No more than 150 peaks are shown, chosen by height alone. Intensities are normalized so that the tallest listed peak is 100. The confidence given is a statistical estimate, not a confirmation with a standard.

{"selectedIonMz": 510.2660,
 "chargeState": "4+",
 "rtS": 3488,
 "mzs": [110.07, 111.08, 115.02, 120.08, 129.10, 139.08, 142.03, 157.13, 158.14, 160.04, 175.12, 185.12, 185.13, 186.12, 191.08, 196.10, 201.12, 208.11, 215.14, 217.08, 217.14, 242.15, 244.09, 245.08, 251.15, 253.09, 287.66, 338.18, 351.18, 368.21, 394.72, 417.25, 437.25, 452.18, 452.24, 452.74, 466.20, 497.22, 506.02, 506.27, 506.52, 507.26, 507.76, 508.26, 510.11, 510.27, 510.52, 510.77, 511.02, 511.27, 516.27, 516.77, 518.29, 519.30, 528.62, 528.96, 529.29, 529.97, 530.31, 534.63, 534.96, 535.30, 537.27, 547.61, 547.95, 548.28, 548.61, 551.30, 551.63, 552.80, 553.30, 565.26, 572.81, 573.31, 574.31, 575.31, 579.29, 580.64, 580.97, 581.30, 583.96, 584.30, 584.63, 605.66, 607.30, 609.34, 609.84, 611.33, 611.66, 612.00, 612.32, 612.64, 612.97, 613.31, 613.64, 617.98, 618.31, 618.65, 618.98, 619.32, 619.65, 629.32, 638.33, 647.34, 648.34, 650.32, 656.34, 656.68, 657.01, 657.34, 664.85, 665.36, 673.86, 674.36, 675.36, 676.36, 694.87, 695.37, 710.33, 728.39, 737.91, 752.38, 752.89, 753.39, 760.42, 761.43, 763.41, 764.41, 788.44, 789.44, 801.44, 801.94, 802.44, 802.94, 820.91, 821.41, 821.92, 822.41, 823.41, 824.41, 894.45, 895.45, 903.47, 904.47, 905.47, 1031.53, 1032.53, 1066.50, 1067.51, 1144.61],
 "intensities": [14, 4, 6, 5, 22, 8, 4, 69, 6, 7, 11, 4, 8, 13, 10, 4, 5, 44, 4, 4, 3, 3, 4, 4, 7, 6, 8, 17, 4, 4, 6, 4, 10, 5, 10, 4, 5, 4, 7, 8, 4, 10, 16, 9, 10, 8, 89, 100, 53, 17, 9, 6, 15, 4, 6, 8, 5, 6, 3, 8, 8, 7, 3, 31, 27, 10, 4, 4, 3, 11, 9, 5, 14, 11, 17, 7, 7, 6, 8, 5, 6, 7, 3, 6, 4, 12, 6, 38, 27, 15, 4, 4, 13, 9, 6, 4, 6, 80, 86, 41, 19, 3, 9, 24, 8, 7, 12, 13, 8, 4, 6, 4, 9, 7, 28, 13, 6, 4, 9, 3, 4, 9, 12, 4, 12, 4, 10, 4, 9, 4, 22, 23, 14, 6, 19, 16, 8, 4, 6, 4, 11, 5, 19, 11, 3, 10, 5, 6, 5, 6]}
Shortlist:
1. AINVHDLMLQDITHVYR, probability 0.90
Calculated monoisotopic mass: 2037.0466 Da; Bonds covered: 16 of 16; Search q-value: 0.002; Protein: Condensin complex subunit 1 (dpy-28, Q9U2M1); Position in protein: 369-385; Neutral mass: 2037.035 Da; Peptide ends: one end was not made by the enzyme
Marked peaks: 110.07 -> imm. H, 157.13 -> a2, 158.14 -> a2 M+1, 175.12 -> y1, 185.13 -> b2, 215.14 -> int(IT), 242.15 -> int(LQ), 244.09 -> int(QD), 253.09 -> int(HD), 287.66 -> y4(2+), 338.18 -> y2, 351.18 -> int(NVH), 394.72 -> y6(2+), 437.25 -> y3, 452.24 -> y7(2+), 452.74 -> y7(2+) M+1, 466.20 -> int(NVHD), 497.22 -> int(HDLM), 507.26 -> y8-H2O(2+), 507.76 -> y8-NH3(2+), 508.26 -> y8-NH3(2+) M+1, 510.27 -> precursor(4+), 516.27 -> y8(2+), 516.77 -> y8(2+) M+1, 547.61 -> y13(3+), 547.95 -> y13(3+) M+1, 548.28 -> y13(3+) M+2, 548.61 -> y13(3+) M+3, 572.81 -> y9(2+), 573.31 -> y9(2+) M+1, 574.31 -> y4, 575.31 -> y4 M+1, 580.64 -> y14(3+), 580.97 -> y14(3+) M+1, 581.30 -> y14(3+) M+2, 618.65 -> y15(3+), 618.98 -> y15(3+) M+1, 619.32 -> y15(3+) M+2, 619.65 -> y15(3+) M+3, 629.32 -> y10-H2O(2+), 638.33 -> y10(2+), 650.32 -> b6, 656.34 -> y16(3+), 656.68 -> y16(3+) M+1, 657.01 -> y16(3+) M+2, 657.34 -> y16(3+) M+3, 675.36 -> y5, 676.36 -> y5 M+1, 694.87 -> y11(2+), 695.37 -> y11(2+) M+1, 752.38 -> y12(2+), 752.89 -> y12(2+) M+1, 753.39 -> y12(2+) M+2, 763.41 -> b7, 764.41 -> b7 M+1, 788.44 -> y6, 789.44 -> y6 M+1, 820.91 -> y13(2+), 821.41 -> y13(2+) M+1, 821.92 -> y13(2+) M+2, 822.41 -> y13(2+) M+3, 894.45 -> b8, 895.45 -> b8 M+1, 903.47 -> y7, 904.47 -> y7 M+1, 905.47 -> y7 M+2, 1031.53 -> y8, 1032.53 -> y8 M+1, 1144.61 -> y9

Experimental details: Sample origin: Caenorhabditis elegans. Conditions of this sample: treatment: BS3 cross-linking; dose: 0.5 mM BS3; extract: in-gel trypsin digest of cross-linked bands. Protein cleavage by trypsin. The instrument in this experiment was Orbitrap Ascend.